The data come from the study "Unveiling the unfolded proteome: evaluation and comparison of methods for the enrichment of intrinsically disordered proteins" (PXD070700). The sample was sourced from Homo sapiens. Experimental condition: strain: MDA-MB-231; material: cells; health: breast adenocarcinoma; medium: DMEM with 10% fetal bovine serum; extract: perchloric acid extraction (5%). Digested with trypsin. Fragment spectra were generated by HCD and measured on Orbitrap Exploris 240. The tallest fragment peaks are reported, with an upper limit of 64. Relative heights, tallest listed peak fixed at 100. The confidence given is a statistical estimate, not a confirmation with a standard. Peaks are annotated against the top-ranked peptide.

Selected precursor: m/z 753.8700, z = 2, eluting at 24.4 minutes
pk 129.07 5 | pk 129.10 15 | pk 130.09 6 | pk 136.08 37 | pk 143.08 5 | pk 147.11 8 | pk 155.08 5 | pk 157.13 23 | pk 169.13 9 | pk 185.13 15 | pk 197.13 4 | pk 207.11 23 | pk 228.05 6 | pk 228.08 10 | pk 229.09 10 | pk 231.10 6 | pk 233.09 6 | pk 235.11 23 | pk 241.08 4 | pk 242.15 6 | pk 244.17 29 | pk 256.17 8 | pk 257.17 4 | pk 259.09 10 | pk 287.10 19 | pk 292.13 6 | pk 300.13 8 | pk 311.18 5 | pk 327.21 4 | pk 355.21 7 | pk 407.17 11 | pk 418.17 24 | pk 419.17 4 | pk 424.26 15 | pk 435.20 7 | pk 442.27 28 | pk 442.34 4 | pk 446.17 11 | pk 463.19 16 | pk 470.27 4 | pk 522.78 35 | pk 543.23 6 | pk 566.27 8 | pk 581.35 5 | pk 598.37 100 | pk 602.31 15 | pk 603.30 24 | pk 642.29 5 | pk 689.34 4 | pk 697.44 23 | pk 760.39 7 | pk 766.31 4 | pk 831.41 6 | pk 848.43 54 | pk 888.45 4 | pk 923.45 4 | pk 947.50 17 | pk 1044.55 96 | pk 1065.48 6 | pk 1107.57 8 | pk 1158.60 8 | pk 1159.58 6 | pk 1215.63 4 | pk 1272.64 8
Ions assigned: {"y1 +K": 147.11, "y2 +P": 244.17, "y4 +PT": 442.27, "y5 +R": 598.37, "y6 +V": 697.44, "y7 +C(triox)": 848.43, "y8 +V": 947.50, "y9 +P": 1044.55, "y9 2+": 522.78, "y10 +N": 1158.60, "y12 +GG": 1272.64, "b2 +YA": 235.11, "b3 +G": 292.13, "b5 +GN": 463.19, "b10": 1065.48, "y1-H2O": 129.10, "y1-NH3": 130.09, "y3-H2O": 327.21, "y4-H2O": 424.26, "y5-NH3": 581.35, "y7-NH3": 831.41, "b5-NH3": 446.17, "b6-NH3": 543.23, "b7-NH3": 642.29, "a2": 207.11, "a5": 435.20, "internal-AG": 129.07, "internal-PV-CO": 169.13, "internal-PV": 197.13, "internal-GGN": 229.09, "internal-AGGN": 300.13, "internal-RPT": 355.21, "internal-C(triox)VR": 407.17, "internal-PVC(triox)VR": 603.30, "Y immonium": 136.08}
Best hit: YAGGNPVC(triox)VRPTPK (90%)
Elemental formula: C64H103N19O21S
Matched intensity: 75%
Backbone bonds with an ion: 11 of 13
Protein: PCNA-associated factor (PCLAF, Q15004)
Stretches of unproven order: Y1-A2, P11-T12